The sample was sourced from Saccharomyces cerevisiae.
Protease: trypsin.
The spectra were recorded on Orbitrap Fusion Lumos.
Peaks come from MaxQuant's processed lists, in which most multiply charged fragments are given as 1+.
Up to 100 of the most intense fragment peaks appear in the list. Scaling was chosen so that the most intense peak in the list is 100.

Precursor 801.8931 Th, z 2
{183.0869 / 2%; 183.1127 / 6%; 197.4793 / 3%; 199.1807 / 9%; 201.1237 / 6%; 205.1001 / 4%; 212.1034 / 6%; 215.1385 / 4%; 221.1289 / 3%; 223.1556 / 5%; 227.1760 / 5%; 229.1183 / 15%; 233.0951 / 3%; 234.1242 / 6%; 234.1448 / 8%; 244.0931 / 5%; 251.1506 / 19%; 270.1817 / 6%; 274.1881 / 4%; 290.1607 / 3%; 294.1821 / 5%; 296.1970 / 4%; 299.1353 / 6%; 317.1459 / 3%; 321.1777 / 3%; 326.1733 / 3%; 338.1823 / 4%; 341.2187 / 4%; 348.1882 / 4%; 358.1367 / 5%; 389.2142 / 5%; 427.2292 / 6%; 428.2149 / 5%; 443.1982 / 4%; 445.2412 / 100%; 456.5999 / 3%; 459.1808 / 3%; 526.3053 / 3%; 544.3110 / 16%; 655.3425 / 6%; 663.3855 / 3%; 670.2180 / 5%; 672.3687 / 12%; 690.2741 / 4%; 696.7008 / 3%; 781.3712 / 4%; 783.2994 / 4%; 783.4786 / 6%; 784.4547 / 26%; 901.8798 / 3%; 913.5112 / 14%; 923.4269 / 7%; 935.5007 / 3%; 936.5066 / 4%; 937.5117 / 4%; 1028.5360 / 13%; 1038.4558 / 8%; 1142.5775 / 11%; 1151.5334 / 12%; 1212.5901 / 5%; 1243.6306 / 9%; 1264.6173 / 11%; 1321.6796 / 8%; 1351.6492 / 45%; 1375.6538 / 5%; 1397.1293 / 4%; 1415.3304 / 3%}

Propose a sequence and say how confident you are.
{"LDMTNDGAIQVPNSK": "99%"}

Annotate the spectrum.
{"234.1448": "y2", "348.1882": "y3", "445.2412": "y4", "544.3110": "y5", "672.3687": "y6", "913.5112": "y9", "1028.5360": "y10", "1142.5775": "y11", "1243.6306": "y12", "229.1183": "b2", "690.2741": "b6", "427.2292": "y4-H2O", "428.2149": "y4-NH3", "655.3425": "y6-NH3", "443.1982": "b4-H2O", "201.1237": "a2", "205.1001": "int MT-CO", "212.1034": "int PN", "233.0951": "int MT", "244.0931": "int DGA", "299.1353": "int PNS", "341.2187": "int IQV", "358.1367": "int NDGA"}